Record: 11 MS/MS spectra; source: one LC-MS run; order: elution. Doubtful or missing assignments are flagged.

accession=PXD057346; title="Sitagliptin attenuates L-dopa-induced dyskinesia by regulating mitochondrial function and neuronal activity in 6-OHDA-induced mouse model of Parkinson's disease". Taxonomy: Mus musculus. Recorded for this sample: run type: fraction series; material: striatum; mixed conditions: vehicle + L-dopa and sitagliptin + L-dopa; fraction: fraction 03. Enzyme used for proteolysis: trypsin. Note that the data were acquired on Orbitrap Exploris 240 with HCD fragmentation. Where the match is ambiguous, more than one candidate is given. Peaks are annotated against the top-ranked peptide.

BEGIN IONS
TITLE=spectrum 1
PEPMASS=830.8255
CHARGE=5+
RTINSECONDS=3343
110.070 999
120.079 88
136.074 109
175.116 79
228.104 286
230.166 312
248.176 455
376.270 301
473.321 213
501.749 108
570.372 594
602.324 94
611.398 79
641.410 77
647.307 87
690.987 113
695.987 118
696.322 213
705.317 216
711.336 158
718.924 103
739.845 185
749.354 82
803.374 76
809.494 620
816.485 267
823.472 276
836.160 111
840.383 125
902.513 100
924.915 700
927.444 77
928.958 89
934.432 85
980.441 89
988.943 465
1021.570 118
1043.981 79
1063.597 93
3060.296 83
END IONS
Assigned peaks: 376.27 -> y1+ +K[+229.1629], 473.32 -> y2+ +P, 570.37 -> y3+ +P, 641.41 -> y4+ +A, 809.49 -> y6+ +PA, 1021.57 -> y8+ +PD, 816.49 -> y12++, 602.32 -> b4+, 501.75 -> b7++ +RED, 647.31 -> b10++ +GSF, 711.34 -> b11++ +Q, 739.85 -> b12++ +G, 924.92 -> b16++, 988.94 -> b17++ +Q, 705.32 -> b18+++ +H, 980.44 -> b17-NH3++, 611.40 -> PVGK[+229.1629] internal, 823.47 -> PVGK[+229.1629]PD internal, 110.07 -> immonium H, 120.08 -> immonium F, 136.07 -> immonium Y, 230.17 -> tag ion
Potential peptides:
1. [+229.1629]-GSIDREDGSFQGPTGN[+0.9840]QHIYQPVGK[+229.1629]PDPAAPPK[+229.1629] picked at isotope +1 (85%)
2. none of these (15%)
Intensity explained: 72%; From protein: Focal adhesion kinase 1 (Ptk2, P34152); Protein's organism: Mus musculus; Order not shown by the fragments: G1-D4, R5-D7, G8-F10, P13-N16, I19-Q21, P22-K25, P26-D27, P28-A29

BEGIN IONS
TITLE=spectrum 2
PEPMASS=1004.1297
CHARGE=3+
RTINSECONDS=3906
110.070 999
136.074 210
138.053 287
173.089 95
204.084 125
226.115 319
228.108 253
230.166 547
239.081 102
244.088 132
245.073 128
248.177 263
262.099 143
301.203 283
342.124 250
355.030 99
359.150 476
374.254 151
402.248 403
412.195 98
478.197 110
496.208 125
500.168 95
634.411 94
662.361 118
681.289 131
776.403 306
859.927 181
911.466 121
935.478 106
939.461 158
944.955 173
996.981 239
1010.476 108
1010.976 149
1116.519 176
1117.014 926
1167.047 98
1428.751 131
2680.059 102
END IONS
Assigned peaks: 262.10 -> y2+ +QD, 359.15 -> y3+ +P, 496.21 -> y4+ +H, 301.20 -> b1+ +[+229.1629]-A, 402.25 -> b2+ +T, 662.36 -> b4+ +PY, 776.40 -> b5+ +N, 939.46 -> b6+ +Y, 944.96 -> b15++, 1010.48 -> b16++ +M, 1116.52 -> b18++ +PD, 244.09 -> y2-H2O+, 245.07 -> y2-NH3+, 342.12 -> y3-NH3+, 478.20 -> y4-H2O+, 374.25 -> a2+, 911.47 -> a6+, 226.12 -> PQ internal, 110.07 -> immonium H, 136.07 -> immonium Y, 230.17 -> tag ion, 1010.98 -> b16++ iso1
Potential peptides:
1. [+229.1629]-ATPYNYPVPVRDDGNMPDVPSHPQD (90%)
Intensity explained: 62%; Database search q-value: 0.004; From protein: NADH dehydrogenase [ubiquinone] 1 alpha subcomplex subunit 3 (Ndufa3, Q9CQ91); Protein's organism: Mus musculus; Order not shown by the fragments: P3-Y4, P7-N15, P17-D18, V19-S21, Q24-D25

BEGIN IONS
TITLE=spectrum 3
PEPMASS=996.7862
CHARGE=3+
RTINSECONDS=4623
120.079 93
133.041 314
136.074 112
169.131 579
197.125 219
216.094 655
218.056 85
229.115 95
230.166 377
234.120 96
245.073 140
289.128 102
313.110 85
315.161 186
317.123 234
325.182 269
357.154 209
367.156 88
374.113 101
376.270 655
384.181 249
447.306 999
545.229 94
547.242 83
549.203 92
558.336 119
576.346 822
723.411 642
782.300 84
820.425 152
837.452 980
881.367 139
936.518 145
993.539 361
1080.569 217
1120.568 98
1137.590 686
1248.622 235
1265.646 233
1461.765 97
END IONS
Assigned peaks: 376.27 -> y1+ +K[+229.1629], 447.31 -> y2+ +A, 576.35 -> y3+ +E, 723.41 -> y4+ +F, 837.45 -> y5+ +N, 936.52 -> y6+ +V, 993.54 -> y7+ +G, 1080.57 -> y8+ +S, 1137.59 -> y9+ +G, 1265.65 -> y10+ +Q, 1461.77 -> y12+ +PV, 216.09 -> b2+ +TN, 315.16 -> b3+ +V, 782.30 -> b7+, 881.37 -> b8+ +V, 558.34 -> y3-H2O+, 820.43 -> y5-NH3+, 1120.57 -> y9-NH3+, 1248.62 -> y10-NH3+, 384.18 -> b4-H2O+, 547.24 -> b5-H2O+, 169.13 -> PV-CO internal, 197.13 -> PV internal, 218.06 -> C[+57.0215]G internal, 229.12 -> LD internal, 245.07 -> DE internal, 317.12 -> C[+57.0215]GV internal, 325.18 -> PVQ internal, 357.15 -> C[+57.0215]PV internal, 374.11 -> DEE internal, 120.08 -> immonium F, 133.04 -> immonium C(cam), 136.07 -> immonium Y, 230.17 -> tag ion
Potential peptides:
1. TNVSYC[+57.0215]GVLDEEC[+57.0215]PVQGSGVNFEAK[+229.1629] (99%)
Intensity explained: 95%; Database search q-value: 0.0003; From protein: Voltage-dependent L-type calcium channel subunit beta-3 (Cacnb3, P54285); Protein's organism: Mus musculus; Order not shown by the fragments: T1-N2, S4-G7, L9-C13, P14-V15

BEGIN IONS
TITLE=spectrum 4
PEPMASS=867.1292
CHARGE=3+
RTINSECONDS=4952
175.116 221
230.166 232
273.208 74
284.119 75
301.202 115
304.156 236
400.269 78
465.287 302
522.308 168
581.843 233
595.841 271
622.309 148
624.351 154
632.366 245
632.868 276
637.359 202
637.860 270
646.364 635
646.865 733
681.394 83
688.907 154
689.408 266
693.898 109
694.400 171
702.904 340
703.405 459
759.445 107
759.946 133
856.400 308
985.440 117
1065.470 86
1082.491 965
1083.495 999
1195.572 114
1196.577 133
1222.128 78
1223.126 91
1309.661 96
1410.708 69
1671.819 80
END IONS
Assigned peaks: 175.12 -> y1+ +R, 304.16 -> y2+ +E, 856.40 -> y8+, 985.44 -> y9+ +E, 1082.49 -> y10+ +P, 1195.57 -> y11+ +I, 301.20 -> b1+ +[+229.1629]-A, 400.27 -> b2+ +V, 465.29 -> b5++ +GK[+229.1629]D, 522.31 -> b6++ +N, 595.84 -> b7++ +F, 646.36 -> b8++ +T, 702.90 -> b9++ +L, 759.45 -> b10++ +I, 1065.47 -> y10-NH3+, 637.36 -> b8-H2O++, 693.90 -> b9-H2O++, 273.21 -> a1+, 284.12 -> PEG internal, 230.17 -> tag ion, 637.86 -> b8-H2O++ iso1, 646.87 -> b8++ iso1, 694.40 -> b9-H2O++ iso1, 703.41 -> b9++ iso1, 759.95 -> b10++ iso1, 1083.50 -> y10+ iso1, 1196.58 -> y11+ iso1
Potential peptides:
1. [+229.1629]-AVGK[+229.1629]DNFTLIPEGVN[-17.0265]GIEER (70%)
2. none of these (30%)

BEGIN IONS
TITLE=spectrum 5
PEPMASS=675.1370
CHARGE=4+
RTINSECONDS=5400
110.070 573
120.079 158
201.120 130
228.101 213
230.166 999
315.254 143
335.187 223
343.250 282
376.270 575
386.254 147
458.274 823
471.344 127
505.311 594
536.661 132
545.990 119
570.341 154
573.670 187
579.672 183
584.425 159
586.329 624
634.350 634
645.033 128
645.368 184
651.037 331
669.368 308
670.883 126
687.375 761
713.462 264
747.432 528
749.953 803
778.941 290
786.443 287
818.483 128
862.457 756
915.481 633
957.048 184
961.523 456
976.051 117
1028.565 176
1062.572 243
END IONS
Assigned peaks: 376.27 -> y1+ +K[+229.1629], 505.31 -> y2+ +E, 634.35 -> y3+ +E, 747.43 -> y4+ +I, 862.46 -> y5+ +D, 961.52 -> y6+ +V, 1062.57 -> y7+ +T, 778.94 -> y9++ +K[+229.1629]H, 343.25 -> b1+ +[+229.1629]-I, 458.27 -> b2+ +N[+0.9840], 586.33 -> b3+ +Q, 687.38 -> b4+ +T, 786.44 -> b5+ +V, 915.48 -> b6+ +E, 1028.57 -> b7+ +I, 749.95 -> b9++ +LK[+229.1629], 818.48 -> b10++ +H, 545.99 -> b10+++, 579.67 -> b11+++ +T, 976.05 -> b13++ +VD, 651.04 -> b13+++, 669.37 -> b4-H2O+, 315.25 -> a1+, 670.88 -> p-NH3++++, 201.12 -> TV internal, 471.34 -> LK[+229.1629] internal, 584.43 -> ILK[+229.1629] internal, 713.46 -> EILK[+229.1629] internal, 110.07 -> immonium H, 230.17 -> tag ion
Potential peptides:
1. [+229.1629]-IN[+0.9840]QTVEILK[+229.1629]HTVDIEEK[+229.1629] (99%)
Intensity explained: 88%; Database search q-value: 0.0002; Order not shown by the fragments: none

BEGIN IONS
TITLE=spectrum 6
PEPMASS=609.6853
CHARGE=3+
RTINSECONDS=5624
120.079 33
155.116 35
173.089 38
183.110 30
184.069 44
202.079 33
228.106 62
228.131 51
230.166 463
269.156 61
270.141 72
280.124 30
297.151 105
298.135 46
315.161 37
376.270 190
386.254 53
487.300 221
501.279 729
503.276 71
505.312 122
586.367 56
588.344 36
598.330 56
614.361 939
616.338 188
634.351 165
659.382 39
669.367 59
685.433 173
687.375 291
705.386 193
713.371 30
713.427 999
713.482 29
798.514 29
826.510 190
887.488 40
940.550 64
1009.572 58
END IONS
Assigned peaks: no assignments
Potential peptides: none found

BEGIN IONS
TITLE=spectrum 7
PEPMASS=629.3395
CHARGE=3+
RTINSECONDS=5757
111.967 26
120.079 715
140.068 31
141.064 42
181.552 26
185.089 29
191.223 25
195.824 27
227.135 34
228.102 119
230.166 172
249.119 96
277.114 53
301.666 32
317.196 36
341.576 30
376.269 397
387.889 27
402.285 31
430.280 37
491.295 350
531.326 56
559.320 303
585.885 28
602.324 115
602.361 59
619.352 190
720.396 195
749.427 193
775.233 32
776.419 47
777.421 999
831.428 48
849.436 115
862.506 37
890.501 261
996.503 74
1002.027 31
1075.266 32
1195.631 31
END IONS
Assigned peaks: 376.27 -> y1+ +K[+229.1629], 491.30 -> y2+ +D, 619.35 -> y3+ +Q, 720.40 -> y4+ +T, 849.44 -> y5+ +E, 996.50 -> y6+ +F, 317.20 -> b1+ +[+229.1629]-S, 430.28 -> b2+ +L, 559.32 -> b3+ +E, 777.42 -> b5+ +AF, 890.50 -> b6+ +I, 602.32 -> y3-NH3+, 301.67 -> y3-NH3++, 831.43 -> y5-H2O+, 402.29 -> a2+, 531.33 -> a3+, 749.43 -> a5+, 862.51 -> a6+, 249.12 -> FE-CO internal, 277.11 -> FE internal, 120.08 -> immonium F, 230.17 -> tag ion
Potential peptides:
1. [+229.1629]-SLEAFIFETQDK[+229.1629] (99%)
Intensity explained: 87%; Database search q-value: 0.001; From protein: Hypoxia up-regulated protein 1 (Hyou1, Q9JKR6); Protein's organism: Mus musculus; Order not shown by the fragments: A4-F5

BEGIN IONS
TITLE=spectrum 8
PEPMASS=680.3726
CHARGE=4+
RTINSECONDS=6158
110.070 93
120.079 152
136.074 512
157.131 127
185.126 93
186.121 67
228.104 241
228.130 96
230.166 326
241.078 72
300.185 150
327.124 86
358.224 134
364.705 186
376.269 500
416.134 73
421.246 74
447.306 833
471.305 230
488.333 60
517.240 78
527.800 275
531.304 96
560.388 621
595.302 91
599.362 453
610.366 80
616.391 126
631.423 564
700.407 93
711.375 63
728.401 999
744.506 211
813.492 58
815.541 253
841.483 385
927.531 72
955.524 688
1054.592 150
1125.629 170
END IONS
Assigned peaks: 376.27 -> y1+ +K[+229.1629], 447.31 -> y2+ +A, 560.39 -> y3+ +L, 631.42 -> y4+ +A, 744.51 -> y5+ +L, 815.54 -> y6+ +A, 358.22 -> b1+ +[+229.1629]-Q, 471.31 -> b2+ +L, 599.36 -> b3+ +Q, 728.40 -> b4+ +E, 841.48 -> b5+ +L, 955.52 -> b6+ +N, 1054.59 -> b7+ +V, 1125.63 -> b8+ +A, 711.38 -> b4-NH3+, 700.41 -> a4+, 813.49 -> a5+, 927.53 -> a6+, 157.13 -> AL-CO internal, 185.13 -> AL internal, 228.13 -> LN internal, 136.07 -> immonium Y, 230.17 -> tag ion
Potential peptides:
1. [+229.1629]-QLQELNVAYN[+0.9840]GAGDTVALALAK[+229.1629] (90%)
Intensity explained: 79%; From protein: NLR family member X1 (Nlrx1, Q3TL44); Protein's organism: Mus musculus; Order not shown by the fragments: Y9-V16

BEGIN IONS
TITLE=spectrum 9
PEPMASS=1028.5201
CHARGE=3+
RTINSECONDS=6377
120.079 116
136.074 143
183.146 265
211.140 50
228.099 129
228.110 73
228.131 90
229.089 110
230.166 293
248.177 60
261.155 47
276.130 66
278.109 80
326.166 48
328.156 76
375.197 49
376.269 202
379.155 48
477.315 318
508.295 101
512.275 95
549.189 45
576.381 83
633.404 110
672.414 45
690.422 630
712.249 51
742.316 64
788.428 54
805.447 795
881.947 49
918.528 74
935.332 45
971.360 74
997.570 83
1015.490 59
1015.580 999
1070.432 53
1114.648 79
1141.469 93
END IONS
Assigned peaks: 376.27 -> y1+ +K[+229.1629], 477.32 -> y2+ +T, 576.38 -> y3+ +V, 633.40 -> y4+ +G, 690.42 -> y5+ +G, 805.45 -> y6+ +D, 918.53 -> y7+ +I, 1015.58 -> y8+ +P, 508.30 -> y8++, 1114.65 -> y9+ +V, 278.11 -> b2+ +YN, 379.16 -> b3+ +T, 712.25 -> b6+ +DAM[+15.9949], 971.36 -> b9+ +STA, 1070.43 -> b10+ +V, 1141.47 -> b11+ +A, 672.41 -> y5-H2O+, 788.43 -> y6-NH3+, 997.57 -> y8-H2O+, 183.15 -> PI-CO internal, 211.14 -> PI internal, 228.13 -> LN internal, 229.09 -> NN internal, 261.16 -> FL internal, 276.13 -> QF internal, 326.17 -> PID internal, 328.16 -> NNV internal, 375.20 -> VQF internal, 120.08 -> immonium F, 136.07 -> immonium Y, 230.17 -> tag ion
Potential peptides:
1. YNTDAM[+15.9949]STAVALNNVQFLVPIDGGVTK[+229.1629] (99%)
Intensity explained: 90%; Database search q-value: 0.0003; From protein: SH3-containing GRB2-like protein 3-interacting protein 1 (Sgip1, Q8VD37); Protein's organism: Mus musculus; Order not shown by the fragments: Y1-N2, D4-M6, S7-A9, L12-L18

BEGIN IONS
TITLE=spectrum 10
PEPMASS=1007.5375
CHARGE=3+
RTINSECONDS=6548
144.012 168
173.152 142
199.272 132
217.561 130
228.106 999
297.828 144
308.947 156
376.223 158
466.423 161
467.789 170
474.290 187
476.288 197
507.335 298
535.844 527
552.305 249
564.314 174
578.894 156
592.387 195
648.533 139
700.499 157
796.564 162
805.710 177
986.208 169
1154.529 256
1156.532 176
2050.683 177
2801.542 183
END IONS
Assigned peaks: 552.31 -> y4+, 1154.53 -> y9+, 700.50 -> b2+ +[+229.1629]-LK[+229.1629], 507.34 -> b5++ +AEL, 535.84 -> b6++ +G, 592.39 -> b7++ +I
Potential peptides:
1. [+229.1629]-LK[+229.1629]AELGIPLEEVDLNEMDYLTR picked at isotope +1 (90%)
Intensity explained: 28%; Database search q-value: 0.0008; From protein: Isopentenyl-diphosphate Delta-isomerase 1 (Idi1, P58044); Protein's organism: Mus musculus; Order not shown by the fragments: L1-K2, A3-L5, P8-D13, L14-D18, Y19-R22

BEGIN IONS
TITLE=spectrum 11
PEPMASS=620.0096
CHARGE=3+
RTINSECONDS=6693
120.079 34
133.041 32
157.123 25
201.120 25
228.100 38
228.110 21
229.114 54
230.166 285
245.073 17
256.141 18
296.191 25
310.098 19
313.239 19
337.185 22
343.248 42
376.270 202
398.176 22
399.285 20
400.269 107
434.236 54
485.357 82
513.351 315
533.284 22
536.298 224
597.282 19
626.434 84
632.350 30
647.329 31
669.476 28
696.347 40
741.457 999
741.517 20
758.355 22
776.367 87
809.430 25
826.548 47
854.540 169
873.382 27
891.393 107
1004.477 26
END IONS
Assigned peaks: 376.27 -> y1+ +K[+229.1629], 536.30 -> y2+ +C[+57.0215], 647.33 -> y3+ +E[-18.0106], 776.37 -> y4+ +E, 891.39 -> y5+ +D, 1004.48 -> y6+ +L, 343.25 -> b1+ +[+229.1629]-L, 400.27 -> b2+ +G, 513.35 -> b3+ +I, 626.43 -> b4+ +L, 741.46 -> b5+ +D, 854.54 -> b6+ +L, 758.36 -> y4-H2O+, 873.38 -> y5-H2O+, 485.36 -> a3+, 826.55 -> a6+, 201.12 -> LD-CO internal, 229.11 -> LD internal, 245.07 -> DE internal, 133.04 -> immonium C(cam), 230.17 -> tag ion
Potential peptides:
1. [+229.1629]-LGILDLLDEE[-18.0106]C[+57.0215]K[+229.1629] (60%)
2. [+229.1629]-LGILDLLDE[-18.0106]EC[+57.0215]K[+229.1629] (30%)
Positional isomers that this scan does not fully resolve.